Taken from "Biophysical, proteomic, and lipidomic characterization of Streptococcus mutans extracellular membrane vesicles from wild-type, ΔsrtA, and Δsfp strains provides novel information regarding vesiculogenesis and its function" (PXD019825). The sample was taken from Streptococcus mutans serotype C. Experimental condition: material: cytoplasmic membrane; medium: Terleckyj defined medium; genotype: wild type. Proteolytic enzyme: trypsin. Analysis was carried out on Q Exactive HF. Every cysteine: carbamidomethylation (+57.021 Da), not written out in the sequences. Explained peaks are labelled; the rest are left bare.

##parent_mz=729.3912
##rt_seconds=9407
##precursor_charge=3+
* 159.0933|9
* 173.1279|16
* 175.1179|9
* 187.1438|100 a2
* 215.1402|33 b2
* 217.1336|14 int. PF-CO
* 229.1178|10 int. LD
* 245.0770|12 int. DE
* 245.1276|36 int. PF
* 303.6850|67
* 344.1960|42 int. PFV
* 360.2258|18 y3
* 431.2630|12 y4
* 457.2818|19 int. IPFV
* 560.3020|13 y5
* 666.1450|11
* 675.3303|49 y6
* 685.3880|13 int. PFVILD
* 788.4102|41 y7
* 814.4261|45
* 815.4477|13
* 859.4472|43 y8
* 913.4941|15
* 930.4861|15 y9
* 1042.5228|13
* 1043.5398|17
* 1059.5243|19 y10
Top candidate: TIPFVILDEVEAALDEANVK (prob. 90%)
Formula: C99H160N22O33; Monoisotopic mass: 2185.1518 Da; Precursor mass error: -0.0 ppm; Explained intensity: 69%; Protein: Chromosome partition protein Smc (smc, A0AAX1K2Y6); Protein positions: 1103-1122; Protein's organism: Streptococcus mutans; Measured neutral mass: 2185.152 Da; Order not shown by the fragments: T1-I2, P3-V10, N18-K20